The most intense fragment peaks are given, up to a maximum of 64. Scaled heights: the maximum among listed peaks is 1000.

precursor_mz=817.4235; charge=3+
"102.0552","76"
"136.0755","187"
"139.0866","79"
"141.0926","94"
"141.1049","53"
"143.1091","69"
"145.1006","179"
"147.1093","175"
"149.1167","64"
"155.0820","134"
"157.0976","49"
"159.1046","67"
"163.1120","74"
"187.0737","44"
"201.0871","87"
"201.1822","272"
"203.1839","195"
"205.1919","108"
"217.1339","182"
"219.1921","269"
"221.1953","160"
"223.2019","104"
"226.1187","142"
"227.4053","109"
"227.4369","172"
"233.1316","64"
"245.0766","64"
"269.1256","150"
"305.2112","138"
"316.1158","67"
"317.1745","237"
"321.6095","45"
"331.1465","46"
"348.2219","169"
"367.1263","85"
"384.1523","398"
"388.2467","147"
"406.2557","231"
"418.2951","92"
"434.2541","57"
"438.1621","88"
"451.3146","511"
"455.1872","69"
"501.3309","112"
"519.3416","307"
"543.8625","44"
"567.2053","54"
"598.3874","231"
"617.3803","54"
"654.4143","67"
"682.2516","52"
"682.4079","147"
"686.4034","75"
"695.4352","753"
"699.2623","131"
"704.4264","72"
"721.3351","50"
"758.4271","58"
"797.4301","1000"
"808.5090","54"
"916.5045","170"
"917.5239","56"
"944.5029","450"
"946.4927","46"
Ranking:
* (+304.21)-TLYDFPGNDAEDLPFK(+304.21) | very strong
Elemental formula: C99[13C]14H168N24[15N]2O34
Monoisotopic mass: 2449.2627 Da
Precursor mass error: -5.7 ppm
Neutral mass: 2449.249 Da
Order not fixed by the main ion series: P6-D12
Marked peaks:
mz,ion
102.0552,imm. E
136.0755,imm. Y
155.0820,internal PG
201.0871,internal AE
245.0766,internal ED
305.2112,intact tag
348.2219,y3++
384.1523,internal PGND
406.2557,b1
451.3146,y1
455.1872,internal PGNDA
501.3309,b2-H2O
519.3416,b2
598.3874,y2
654.4143,a3
682.4079,b3
695.4352,y3
797.4301,b4
808.5090,y4
916.5045,a5
944.5029,b5

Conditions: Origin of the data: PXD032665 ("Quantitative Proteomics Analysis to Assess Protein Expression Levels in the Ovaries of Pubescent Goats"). The sample comes from Capra hircus. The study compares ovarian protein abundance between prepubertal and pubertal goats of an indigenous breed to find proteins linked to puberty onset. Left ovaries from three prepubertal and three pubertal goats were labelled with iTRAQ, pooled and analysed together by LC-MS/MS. Conditions of this sample: strain: Anhui white goat; material: ovary; itraq mix: prepubertal and pubertal ovaries. Enzymatic digestion was performed using trypsin. The peptides were measured on Q Exactive HF.